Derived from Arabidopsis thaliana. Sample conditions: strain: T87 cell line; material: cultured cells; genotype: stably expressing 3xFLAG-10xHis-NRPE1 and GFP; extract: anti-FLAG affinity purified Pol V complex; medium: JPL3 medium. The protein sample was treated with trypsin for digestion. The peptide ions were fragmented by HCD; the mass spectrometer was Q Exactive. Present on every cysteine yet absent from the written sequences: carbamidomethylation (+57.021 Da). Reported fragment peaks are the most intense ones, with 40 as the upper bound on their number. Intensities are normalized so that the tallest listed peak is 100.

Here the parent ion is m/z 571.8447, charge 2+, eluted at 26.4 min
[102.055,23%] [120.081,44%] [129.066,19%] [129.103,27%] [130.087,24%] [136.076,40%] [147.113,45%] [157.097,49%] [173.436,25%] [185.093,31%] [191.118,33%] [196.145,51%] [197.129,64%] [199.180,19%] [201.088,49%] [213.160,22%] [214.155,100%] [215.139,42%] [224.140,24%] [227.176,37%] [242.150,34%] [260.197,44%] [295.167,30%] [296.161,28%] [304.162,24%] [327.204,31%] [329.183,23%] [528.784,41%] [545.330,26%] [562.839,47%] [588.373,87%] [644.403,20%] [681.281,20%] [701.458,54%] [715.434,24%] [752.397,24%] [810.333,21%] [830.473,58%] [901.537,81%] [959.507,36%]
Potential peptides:
1. QLAELAKELK: 0.98
Mods: none
Elemental formula: C51H91N13O16
Matched intensity: 42%
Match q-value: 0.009
Precursor neutral mass: 1141.675 Da
Stretches of unproven order: Q1-L2, A3-E4, A6-E8
Peaks accounted for: immonium E (102.055), y1-H2O (129.103), y1-NH3 (130.087), y1 (147.113), a2 (214.155), b2-H2O (224.140), b2 (242.150), y2 (260.197), b3-NH3 (296.161), int. AKE (329.183), p-H2O^2 (562.839), y5 (588.373), y6 (701.458), y8 (901.537)
Probably mixed in: SPEDAVADVLK (2+, m/z 572.30): b2 (185.093), y5 (545.330), y6 (644.403), y7 (715.434), y9 (959.507)